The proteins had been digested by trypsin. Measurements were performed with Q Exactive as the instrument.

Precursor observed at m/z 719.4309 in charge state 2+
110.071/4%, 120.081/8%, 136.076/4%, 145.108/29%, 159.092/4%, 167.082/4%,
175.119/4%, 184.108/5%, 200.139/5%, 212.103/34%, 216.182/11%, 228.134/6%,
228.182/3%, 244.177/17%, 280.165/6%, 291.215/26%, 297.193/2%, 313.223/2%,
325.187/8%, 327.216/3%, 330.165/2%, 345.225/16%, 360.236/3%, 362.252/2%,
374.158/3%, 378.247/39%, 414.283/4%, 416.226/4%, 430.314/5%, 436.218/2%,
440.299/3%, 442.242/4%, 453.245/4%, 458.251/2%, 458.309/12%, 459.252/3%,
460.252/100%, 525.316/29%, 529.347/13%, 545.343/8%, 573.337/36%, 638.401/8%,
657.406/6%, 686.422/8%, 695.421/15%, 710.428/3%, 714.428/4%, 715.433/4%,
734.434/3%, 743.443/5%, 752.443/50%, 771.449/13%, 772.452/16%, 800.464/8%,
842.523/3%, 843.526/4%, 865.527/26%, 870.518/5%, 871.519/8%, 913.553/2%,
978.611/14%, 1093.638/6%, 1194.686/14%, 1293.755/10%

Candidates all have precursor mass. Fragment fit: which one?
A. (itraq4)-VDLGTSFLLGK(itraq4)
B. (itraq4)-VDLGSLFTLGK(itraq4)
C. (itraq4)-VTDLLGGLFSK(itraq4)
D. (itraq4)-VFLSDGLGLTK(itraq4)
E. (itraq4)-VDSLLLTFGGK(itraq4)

(itraq4)-VTDLLGGLFSK(itraq4), choice C. Matched b and y ions per candidate: 3 for A, 3 for B, 18 for C, 3 for D and 3 for E.

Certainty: secure
Peak assignments:
mz,ion
291.215,y1
378.247,y2
525.316,y3
638.401,y4
695.421,y5
752.443,y6
865.527,y7
978.611,y8
1093.638,y9
1194.686,y10
244.177,b1
345.225,b2
460.252,b3
573.337,b4
686.422,b5
743.443,b6
800.464,b7
913.553,b8
360.236,y2-H2O
734.434,y6-H2O
327.216,b2-H2O
442.242,b3-H2O
216.182,a1
545.343,a4
710.428,parent-H2O 2+
228.134,int(LGG)
330.165,int(TDL)
120.081,immonium F
145.108,tag ion